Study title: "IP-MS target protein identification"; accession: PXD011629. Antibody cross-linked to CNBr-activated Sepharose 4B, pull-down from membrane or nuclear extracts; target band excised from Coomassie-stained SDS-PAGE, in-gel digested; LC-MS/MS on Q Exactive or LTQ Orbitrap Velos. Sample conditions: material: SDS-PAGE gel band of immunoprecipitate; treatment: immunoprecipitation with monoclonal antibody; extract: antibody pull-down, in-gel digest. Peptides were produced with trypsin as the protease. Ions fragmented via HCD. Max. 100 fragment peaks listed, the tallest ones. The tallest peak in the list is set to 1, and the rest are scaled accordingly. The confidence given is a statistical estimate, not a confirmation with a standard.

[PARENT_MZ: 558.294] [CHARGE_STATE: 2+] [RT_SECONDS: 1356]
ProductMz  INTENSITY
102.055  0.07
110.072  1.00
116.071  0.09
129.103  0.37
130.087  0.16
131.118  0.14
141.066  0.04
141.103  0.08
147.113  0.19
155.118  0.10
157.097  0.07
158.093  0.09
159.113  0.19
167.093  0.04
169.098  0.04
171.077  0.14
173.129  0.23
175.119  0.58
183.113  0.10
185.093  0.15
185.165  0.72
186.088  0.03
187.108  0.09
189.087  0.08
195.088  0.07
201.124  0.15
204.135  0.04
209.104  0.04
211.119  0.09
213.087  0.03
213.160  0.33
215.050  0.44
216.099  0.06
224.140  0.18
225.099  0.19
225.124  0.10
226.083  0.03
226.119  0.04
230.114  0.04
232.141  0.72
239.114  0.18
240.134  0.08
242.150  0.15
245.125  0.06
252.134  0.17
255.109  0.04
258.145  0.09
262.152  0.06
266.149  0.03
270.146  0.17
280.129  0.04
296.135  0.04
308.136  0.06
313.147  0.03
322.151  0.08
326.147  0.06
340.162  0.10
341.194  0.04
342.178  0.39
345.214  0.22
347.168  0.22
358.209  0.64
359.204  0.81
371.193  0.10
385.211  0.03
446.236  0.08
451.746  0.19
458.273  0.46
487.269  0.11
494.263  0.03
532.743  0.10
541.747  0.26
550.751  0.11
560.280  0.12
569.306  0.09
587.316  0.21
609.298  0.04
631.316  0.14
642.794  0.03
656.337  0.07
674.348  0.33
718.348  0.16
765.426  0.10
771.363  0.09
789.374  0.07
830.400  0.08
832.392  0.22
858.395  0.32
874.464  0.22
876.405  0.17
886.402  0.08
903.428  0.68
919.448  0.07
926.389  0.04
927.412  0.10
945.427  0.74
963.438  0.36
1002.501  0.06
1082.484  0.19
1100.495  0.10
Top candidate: IVANSANVN[Deamidated]GR [99%]
Molecular formula: C45H78N16O17
Calculated monoisotopic mass: 1114.5731 Da
Share of listed intensity explained: 24%
Organism: Homo sapiens
Matched peaks:
| m/z | ion |
|---|---|
| 175.119 | y1 |
| 232.141 | y2 |
| 347.168 | y3 |
| 446.236 | y4 |
| 560.280 | y5 |
| 631.316 | y6 |
| 718.348 | y7 |
| 832.392 | y8 |
| 903.428 | y9 |
| 1002.501 | y10 |
| 213.160 | b2 |
| 158.093 | y1-NH3 |
| 886.402 | y9-NH3 |
| 185.165 | a2 |